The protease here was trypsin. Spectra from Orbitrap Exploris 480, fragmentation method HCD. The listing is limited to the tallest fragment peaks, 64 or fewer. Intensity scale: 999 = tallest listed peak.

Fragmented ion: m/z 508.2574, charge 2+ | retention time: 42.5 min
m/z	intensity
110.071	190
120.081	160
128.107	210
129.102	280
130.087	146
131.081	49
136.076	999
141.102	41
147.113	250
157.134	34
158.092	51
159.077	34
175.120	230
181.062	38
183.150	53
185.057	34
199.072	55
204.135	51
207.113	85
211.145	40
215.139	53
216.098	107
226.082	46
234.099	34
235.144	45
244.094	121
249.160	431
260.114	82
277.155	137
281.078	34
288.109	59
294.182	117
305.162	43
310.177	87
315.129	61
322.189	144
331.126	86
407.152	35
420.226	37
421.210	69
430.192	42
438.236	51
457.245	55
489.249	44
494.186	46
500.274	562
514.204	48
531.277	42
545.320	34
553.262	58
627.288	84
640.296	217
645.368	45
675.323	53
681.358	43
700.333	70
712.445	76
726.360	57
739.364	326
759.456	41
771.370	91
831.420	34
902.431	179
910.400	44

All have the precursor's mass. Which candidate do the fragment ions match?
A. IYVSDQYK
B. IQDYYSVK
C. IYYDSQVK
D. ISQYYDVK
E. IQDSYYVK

(A)
Matching the b and y ions to the spectrum gives 8 for A, 2 for B, 4 for C, 2 for D and 2 for E.

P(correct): 99%
Peaks accounted for: y1-H2O+ = 129.102, y1-NH3+ = 130.087, Imm-Y = 136.076, y1+ = 147.113, internal DQ-CO = 216.098, internal DQ = 244.094, a2+ = 249.160, b2+ = 277.155, y2+ = 310.177, internal SDQ = 331.126, y3-H2O+ = 420.226, y3-NH3+ = 421.210, internal VSDQ = 430.192, y3+ = 438.236, internal SDQY = 494.186, y4+ = 553.262, y5+ = 640.296, y6+ = 739.364, y7+ = 902.431